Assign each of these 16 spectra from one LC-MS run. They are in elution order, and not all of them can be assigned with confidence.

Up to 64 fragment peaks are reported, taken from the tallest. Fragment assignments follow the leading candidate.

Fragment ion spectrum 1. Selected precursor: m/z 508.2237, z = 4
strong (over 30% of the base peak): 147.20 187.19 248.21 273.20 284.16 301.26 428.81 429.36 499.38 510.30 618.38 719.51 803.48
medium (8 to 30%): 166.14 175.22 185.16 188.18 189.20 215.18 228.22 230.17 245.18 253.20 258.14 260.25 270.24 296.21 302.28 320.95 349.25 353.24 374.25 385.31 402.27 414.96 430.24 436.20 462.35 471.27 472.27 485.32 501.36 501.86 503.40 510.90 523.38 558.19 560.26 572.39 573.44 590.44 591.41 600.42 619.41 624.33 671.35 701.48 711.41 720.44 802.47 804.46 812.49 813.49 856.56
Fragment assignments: none made
Possible peptides: no confident match

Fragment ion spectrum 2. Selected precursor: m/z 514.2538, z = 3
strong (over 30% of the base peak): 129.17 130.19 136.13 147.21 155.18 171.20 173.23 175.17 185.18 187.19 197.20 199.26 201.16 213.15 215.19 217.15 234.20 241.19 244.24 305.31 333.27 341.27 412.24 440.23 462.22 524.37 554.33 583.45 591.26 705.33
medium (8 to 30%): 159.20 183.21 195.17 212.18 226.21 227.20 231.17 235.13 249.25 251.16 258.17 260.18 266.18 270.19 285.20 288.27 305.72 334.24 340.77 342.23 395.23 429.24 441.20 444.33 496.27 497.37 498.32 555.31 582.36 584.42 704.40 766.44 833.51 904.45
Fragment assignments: y1 (147.21) | y3 (333.27) | y4 (462.22) | y5 (591.26) | y6 (704.40) | y7 (833.51) | y8 (904.45) | b2 (266.18) | b3 (395.23) | b4 (524.37) | y1-H2O (129.17) | y2-H2O (258.17) | b2-NH3 (249.25)
Possible peptides:
1. HKEEIAELEEGEK, 0.99
Share of listed intensity explained: 24%; Backbone bonds with an ion: 10 of 12; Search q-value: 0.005; Source protein: Protein polybromo-1 isoform X1 (LOC552677, A0A7M7M1F8); Protein positions: 1109-1121

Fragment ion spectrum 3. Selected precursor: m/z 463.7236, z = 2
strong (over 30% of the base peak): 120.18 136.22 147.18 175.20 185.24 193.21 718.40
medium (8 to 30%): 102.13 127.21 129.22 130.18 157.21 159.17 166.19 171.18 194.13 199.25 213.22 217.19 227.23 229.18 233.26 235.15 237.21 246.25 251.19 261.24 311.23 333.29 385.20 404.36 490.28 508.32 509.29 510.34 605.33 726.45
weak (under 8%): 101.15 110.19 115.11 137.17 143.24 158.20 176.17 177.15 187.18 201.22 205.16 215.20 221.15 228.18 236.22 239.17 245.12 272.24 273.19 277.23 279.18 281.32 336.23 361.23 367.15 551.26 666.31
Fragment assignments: none made
Possible peptides: unassigned

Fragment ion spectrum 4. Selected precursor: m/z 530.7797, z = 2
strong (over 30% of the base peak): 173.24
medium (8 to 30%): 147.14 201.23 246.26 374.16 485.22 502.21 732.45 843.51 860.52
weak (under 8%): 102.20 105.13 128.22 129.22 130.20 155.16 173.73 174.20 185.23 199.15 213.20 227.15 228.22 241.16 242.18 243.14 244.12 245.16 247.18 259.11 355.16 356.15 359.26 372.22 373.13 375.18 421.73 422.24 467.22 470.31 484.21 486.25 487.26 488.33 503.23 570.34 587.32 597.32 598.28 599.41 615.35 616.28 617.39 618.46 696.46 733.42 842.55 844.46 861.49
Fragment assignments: y1 (147.14) | y2 (246.26) | y3 (359.26) | y4 (488.33) | y5 (617.39) | y6 (732.45) | y7 (860.52) | y8++ (487.26) | b2 (201.23) | y1-H2O (129.22) | y1-NH3 (130.20) | y7-H2O (842.55) | y7-NH3 (843.51) | a2 (173.24) | y5 isotope (618.46) | y6 isotope (733.42) | y7-NH3 isotope (844.46) | y7 isotope (861.49)
Possible peptides:
1. SIQDEEIVK, 0.99
Share of listed intensity explained: 65%; Backbone bonds with an ion: 8 of 8; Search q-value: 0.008; Source protein: Thioredoxin-related transmembrane protein 1 (LOC414042, A0A7M7KZW4); Protein positions: 236-244

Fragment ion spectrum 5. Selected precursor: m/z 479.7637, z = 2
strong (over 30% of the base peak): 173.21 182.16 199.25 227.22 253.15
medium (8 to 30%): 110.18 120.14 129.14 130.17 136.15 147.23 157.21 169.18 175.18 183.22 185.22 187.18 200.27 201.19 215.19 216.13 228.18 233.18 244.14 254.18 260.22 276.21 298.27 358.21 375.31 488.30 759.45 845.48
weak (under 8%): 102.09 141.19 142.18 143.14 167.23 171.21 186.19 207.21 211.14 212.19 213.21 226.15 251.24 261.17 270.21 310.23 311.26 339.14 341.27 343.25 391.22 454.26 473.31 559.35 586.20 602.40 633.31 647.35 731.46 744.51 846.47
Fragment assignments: y1 (147.23) | y2 (260.22) | y3 (375.31) | y4 (488.30) | y5 (602.40) | y6 (731.46) | y7 (845.48) | b2 (228.18) | y1-H2O (129.14) | y3-NH3 (358.21) | b2-NH3 (211.14) | b3-H2O (339.14) | b4-NH3 (454.26) | y7 isotope (846.47)
Possible peptides:
1. INENIDLK, 0.90
Share of listed intensity explained: 19%; Backbone bonds with an ion: 7 of 7; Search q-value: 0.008; Source protein: Uncharacterized protein LOC551566 (LOC551566, A0A7M7L9E6); Protein positions: 816-823

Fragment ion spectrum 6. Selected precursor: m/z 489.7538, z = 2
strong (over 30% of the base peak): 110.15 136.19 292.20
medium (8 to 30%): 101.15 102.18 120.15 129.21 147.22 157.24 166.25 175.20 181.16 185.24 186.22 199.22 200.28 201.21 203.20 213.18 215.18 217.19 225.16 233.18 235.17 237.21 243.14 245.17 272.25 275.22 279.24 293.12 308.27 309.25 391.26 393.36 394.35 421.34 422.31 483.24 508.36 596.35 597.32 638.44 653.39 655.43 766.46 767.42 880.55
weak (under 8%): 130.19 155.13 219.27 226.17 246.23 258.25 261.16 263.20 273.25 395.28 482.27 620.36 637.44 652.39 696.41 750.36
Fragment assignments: none made
Possible peptides: unidentified

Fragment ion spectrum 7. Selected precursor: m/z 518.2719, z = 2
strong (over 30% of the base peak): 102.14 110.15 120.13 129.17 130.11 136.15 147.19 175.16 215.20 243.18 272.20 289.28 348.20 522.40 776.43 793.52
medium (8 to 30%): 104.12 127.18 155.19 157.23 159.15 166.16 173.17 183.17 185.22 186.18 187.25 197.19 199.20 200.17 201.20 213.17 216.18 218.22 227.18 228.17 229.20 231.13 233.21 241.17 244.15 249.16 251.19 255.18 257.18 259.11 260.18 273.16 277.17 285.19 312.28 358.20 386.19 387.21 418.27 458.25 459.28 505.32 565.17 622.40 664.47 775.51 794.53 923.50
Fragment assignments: y1 (147.19) | y2 (218.22) | y3 (289.28) | y4 (418.27) | y5 (565.17) | y6 (664.47) | y7 (793.52) | b2 (243.18) | y1-H2O (129.17) | y7-H2O (775.51) | a2 (215.20) | imm F (120.13) | y7 isotope (794.53)
Possible peptides:
1. LEEVFEAAK, 0.99
Share of listed intensity explained: 30%; Backbone bonds with an ion: 7 of 8; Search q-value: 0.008; Source protein: Moesin/ezrin/radixin homolog 1 (LOC412799, A0A7M7LRJ2); Protein positions: 450-458

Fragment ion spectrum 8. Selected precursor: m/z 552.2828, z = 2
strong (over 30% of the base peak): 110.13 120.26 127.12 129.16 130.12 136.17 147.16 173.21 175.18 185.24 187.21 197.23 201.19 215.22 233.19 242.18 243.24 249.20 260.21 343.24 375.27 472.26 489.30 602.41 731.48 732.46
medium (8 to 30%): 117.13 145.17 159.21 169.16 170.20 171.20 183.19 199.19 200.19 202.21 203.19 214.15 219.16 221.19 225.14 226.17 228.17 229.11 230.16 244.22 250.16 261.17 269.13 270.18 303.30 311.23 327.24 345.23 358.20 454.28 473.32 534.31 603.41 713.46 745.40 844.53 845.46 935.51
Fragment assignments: y1 (147.16) | y2 (260.21) | y3 (375.27) | y4 (489.30) | y5 (602.41) | y6 (731.48) | y7 (844.53) | b2 (145.17) | y1-H2O (129.16) | y3-NH3 (358.20) | y6-H2O (713.46) | b2-H2O (127.12) | a2 (117.13) | a4 (345.23) | b3-H2O or y2-H2O (242.18) | y5 isotope (603.41) | y6 isotope (732.46)
Possible peptides:
1. GSDIEINDLK, 0.99
Share of listed intensity explained: 34%; Backbone bonds with an ion: 8 of 9; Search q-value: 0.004; Source protein: DnaJ homolog subfamily C member 9 isoform X2 (LOC409892, A0A7M7R7L1); Protein positions: 122-131

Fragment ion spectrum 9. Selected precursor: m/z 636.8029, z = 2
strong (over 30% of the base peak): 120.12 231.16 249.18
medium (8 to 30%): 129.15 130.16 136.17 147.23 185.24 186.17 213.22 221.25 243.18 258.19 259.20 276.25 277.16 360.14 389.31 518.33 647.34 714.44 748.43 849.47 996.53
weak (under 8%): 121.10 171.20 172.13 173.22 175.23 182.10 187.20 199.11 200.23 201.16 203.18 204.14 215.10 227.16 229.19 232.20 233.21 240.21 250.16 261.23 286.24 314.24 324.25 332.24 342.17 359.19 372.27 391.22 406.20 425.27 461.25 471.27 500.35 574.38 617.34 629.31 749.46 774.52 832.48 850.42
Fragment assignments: y1 (147.23) | y2 (276.25) | y3 (389.31) | y4 (518.33) | y5 (647.34) | y5++ (324.25) | y6 (748.43) | y7 (849.47) | y7++ (425.27) | y8 (996.53) | b2 (277.16) | y1-H2O (129.15) | y2-H2O (258.19) | y3-NH3 (372.27) | y4-H2O (500.35) | y5-H2O (629.31) | y7-NH3 (832.48) | b3-H2O (406.20) | a2 (249.18) | b2-H2O or y2-NH3 (259.20) | imm F (120.12) | y6 isotope (749.46) | y7 isotope (850.42)
Possible peptides:
1. EFFTTEELEK, 0.99
Share of listed intensity explained: 55%; Backbone bonds with an ion: 8 of 9; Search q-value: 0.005; Source protein: Uncharacterized protein LOC725061 (LOC725061, A0A7M7LKI9); Protein positions: 325-334

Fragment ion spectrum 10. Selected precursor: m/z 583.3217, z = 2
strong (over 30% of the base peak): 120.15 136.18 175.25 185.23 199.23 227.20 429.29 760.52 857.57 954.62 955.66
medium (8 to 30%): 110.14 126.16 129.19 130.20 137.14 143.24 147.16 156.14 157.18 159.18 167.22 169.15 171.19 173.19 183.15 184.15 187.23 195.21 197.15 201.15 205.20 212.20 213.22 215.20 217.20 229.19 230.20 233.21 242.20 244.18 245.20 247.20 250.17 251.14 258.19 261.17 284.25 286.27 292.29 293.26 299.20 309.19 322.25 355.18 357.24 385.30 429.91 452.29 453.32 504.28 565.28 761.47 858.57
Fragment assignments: y1 (175.25) | y6 (760.52) | y7 (857.57) | y7++ (429.29) | y8 (954.62) | b2 (212.20) | b3 (309.19) | b2-NH3 (195.21) | b3-NH3 (292.29) | a2 (184.15) | imm F (120.15) | y7 isotope (858.57) | y8 isotope (955.66)
Possible peptides:
1. NPPPPFEIVR, 0.65

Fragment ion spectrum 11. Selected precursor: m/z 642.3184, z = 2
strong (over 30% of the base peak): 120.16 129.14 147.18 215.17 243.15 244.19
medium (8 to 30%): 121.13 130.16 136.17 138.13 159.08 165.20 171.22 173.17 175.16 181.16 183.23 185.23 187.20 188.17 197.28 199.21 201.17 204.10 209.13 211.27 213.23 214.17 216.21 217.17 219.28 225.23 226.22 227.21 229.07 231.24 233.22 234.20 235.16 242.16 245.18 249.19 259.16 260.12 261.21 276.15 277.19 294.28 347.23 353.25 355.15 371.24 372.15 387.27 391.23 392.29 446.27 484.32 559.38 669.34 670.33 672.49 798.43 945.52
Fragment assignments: y1 (147.18) | y2 (244.19) | y3 (391.23) | y5 (669.34) | b2 (227.21) | y1-H2O (129.14) | y2-H2O (226.22) | b2-H2O (209.13) | a2 (199.21) | imm F (120.16) | imm Y (136.17)
Possible peptides:
1. EPIFQYDFPK, 0.70

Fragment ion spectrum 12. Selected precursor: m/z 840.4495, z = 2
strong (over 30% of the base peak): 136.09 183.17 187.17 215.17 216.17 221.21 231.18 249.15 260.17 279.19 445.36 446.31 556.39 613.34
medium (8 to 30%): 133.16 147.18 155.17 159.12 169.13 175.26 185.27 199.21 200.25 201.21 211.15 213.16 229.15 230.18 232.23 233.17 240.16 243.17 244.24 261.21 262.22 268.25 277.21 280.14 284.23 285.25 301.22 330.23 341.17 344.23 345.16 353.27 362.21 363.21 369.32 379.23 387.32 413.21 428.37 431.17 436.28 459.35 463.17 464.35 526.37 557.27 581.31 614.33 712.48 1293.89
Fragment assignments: none made
Possible peptides: no peptide assigned

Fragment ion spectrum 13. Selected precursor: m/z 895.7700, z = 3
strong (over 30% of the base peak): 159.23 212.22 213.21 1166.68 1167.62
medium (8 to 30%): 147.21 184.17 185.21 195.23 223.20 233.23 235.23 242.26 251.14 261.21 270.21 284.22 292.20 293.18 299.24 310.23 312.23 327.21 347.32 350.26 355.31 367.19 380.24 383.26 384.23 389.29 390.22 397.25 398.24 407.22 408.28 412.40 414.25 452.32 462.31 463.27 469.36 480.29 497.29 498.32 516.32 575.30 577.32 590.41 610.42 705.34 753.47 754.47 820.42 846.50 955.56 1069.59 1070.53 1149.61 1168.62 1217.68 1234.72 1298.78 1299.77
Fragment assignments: y1 (147.21) | y3 (347.32) | y4 (462.31) | y5 (590.41) | y6 (753.47) | y8 (955.56) | y9 (1069.59) | y10 (1166.68) | b2 (212.22) | b3 (327.21) | b5 (497.29) | b6 (610.42) | b8 (846.50) | b11 (1234.72) | y10-NH3 (1149.61) | b3-NH3 (310.23) | b4-NH3 (367.19) | b5-NH3 (480.29) | a2 (184.17) | a3 (299.24) | a5 (469.36) | imm W (159.23) | y6 isotope (754.47) | y10 isotope (1167.62)
Possible peptides:
1. NPDGIIVHPYQWVPNSDYQDTVK, 0.99
Share of listed intensity explained: 48%; Backbone bonds with an ion: 14 of 22; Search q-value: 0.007; Source protein: Transmembrane emp24 domain-containing protein 5 (409976, A0A7M7TF05); Protein positions: 78-100

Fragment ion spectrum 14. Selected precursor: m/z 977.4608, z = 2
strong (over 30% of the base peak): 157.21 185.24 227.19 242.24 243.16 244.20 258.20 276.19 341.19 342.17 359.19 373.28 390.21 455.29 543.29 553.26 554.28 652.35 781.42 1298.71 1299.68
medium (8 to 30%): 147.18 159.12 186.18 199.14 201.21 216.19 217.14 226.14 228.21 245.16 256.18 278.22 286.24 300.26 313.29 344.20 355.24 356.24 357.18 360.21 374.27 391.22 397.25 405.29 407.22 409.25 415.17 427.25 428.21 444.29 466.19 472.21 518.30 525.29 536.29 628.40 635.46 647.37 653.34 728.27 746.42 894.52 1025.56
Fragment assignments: none made
Possible peptides: no confident match

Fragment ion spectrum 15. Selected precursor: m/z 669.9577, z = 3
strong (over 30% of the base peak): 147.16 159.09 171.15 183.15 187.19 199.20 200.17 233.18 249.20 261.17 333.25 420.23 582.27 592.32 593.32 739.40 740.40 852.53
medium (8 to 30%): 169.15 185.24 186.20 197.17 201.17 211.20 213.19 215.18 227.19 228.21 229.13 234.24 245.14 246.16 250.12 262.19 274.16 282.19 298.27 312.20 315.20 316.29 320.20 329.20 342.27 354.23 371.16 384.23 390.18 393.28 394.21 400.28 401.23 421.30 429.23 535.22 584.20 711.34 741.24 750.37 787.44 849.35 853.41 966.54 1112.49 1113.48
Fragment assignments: none made
Possible peptides: unknown

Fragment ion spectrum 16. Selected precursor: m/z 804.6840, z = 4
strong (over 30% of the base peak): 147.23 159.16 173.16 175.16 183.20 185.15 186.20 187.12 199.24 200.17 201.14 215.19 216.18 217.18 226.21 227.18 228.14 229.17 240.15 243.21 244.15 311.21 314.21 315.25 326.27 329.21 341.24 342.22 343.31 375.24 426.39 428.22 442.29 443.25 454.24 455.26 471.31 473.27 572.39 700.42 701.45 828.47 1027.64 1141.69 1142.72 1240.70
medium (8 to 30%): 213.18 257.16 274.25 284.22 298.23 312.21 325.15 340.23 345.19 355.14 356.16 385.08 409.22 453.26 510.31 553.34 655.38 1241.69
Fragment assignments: none made
Possible peptides: no confident match

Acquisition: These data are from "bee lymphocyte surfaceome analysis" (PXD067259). Sampled organism(s): Apis mellifera. Sample details: material: hemocytes; extract: cell-surface tryptic shaving peptides. The protease used was trypsin. Fragmentation by HCD; spectra measured on Orbitrap Exploris 240. Expect fragment mass errors of up to 0.5 m/z.